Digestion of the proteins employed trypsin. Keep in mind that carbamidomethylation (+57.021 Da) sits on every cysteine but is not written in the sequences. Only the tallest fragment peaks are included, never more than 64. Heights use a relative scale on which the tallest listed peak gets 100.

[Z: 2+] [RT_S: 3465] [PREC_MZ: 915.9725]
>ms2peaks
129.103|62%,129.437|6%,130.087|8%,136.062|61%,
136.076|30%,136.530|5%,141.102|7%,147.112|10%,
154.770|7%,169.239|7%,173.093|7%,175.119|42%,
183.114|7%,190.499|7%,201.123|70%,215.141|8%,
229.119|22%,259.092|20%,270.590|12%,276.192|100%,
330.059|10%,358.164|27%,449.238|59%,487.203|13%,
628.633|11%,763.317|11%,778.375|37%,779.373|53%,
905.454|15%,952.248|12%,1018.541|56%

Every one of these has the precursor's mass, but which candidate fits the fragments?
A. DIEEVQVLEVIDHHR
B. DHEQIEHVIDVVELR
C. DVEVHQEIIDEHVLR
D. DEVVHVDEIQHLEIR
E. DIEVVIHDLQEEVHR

A, namely DIEEVQVLEVIDHHR.

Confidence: 0.99
Peak labels: y1 at 175.119, a2 at 201.123, b2 at 229.119, b3 at 358.164, y3 at 449.238, b4 at 487.203, y7 at 905.454, y8 at 1018.541